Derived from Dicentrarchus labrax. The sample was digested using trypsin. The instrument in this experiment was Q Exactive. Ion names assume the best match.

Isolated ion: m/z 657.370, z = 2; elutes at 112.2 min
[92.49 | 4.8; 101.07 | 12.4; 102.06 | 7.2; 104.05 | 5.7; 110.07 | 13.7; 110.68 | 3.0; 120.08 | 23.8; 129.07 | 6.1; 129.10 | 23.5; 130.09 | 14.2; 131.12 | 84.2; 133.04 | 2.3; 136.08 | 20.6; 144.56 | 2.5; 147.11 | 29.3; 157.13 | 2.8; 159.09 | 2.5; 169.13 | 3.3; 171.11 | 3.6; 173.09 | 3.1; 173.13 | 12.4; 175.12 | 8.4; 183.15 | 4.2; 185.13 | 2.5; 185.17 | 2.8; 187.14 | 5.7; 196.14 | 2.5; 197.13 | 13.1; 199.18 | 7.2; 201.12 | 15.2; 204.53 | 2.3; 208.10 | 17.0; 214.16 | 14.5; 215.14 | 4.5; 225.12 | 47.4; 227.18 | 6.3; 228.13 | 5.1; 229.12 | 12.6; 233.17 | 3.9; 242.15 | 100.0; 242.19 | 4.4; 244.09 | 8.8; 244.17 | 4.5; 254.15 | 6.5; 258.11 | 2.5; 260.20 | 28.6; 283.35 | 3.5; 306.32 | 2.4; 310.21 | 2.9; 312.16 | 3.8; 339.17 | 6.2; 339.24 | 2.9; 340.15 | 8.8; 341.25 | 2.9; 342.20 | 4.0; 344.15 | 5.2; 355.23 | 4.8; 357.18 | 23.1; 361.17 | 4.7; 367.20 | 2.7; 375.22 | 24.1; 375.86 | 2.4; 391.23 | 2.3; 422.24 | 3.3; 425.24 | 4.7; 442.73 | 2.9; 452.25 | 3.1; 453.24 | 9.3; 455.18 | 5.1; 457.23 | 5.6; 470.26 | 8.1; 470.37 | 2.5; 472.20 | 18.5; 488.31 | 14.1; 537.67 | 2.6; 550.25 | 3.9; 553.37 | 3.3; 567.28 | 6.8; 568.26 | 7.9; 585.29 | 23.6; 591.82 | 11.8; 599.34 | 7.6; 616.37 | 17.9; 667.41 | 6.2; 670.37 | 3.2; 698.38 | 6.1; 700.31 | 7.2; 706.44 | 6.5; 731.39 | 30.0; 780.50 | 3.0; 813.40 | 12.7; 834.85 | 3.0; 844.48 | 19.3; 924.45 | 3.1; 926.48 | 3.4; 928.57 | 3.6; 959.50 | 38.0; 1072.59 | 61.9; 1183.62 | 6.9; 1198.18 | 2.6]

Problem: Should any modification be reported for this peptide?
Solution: Negative.

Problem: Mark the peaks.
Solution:
147.11,y(1)
260.20,y(2)
375.22,y(3)
488.31,y(4)
616.37,y(5)
731.39,y(6)
844.48,y(7)
959.50,y(8)
1072.59,y(9)
242.15,b(2)
355.23,b(3)
470.26,b(4)
698.38,b(6)
129.10,y(1)-H2O
130.09,y(1)-NH3
242.19,y(2)-H2O
599.34,y(5)-NH3
1183.62,y(10)-NH3
591.82,y(10)-H2O(2+)
225.12,b(2)-NH3
452.25,b(4)-H2O
453.24,b(4)-NH3
214.16,a(2)
670.37,a(6)
201.12,LD-CO internal
229.12,LD internal
244.09,DQ internal
342.20,LDL internal
344.15,DLD internal
357.18,QLD internal
457.23,LDLD internal
472.20,DLDQ internal
101.07,imm(Q)

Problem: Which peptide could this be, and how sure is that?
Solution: LQLDLDQIDLK (99%)

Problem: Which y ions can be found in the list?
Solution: y1, y2, y3, y4, y5, y6, y7, y8 and y9.

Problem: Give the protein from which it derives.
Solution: Extended synaptotagmin-like protein 1a (A0A8C4EWZ1), residues 948 to 958; the same sequence is also encoded elsewhere (other genes: 3).

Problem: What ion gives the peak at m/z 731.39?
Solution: The peak at m/z 731.39 is assigned to y(6), which represents the last 6 residues (DQIDLK), charge 1+.

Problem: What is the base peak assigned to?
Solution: m/z 242.15 corresponds to b(2), i.e. the first 2 residues (LQ), charge 1+.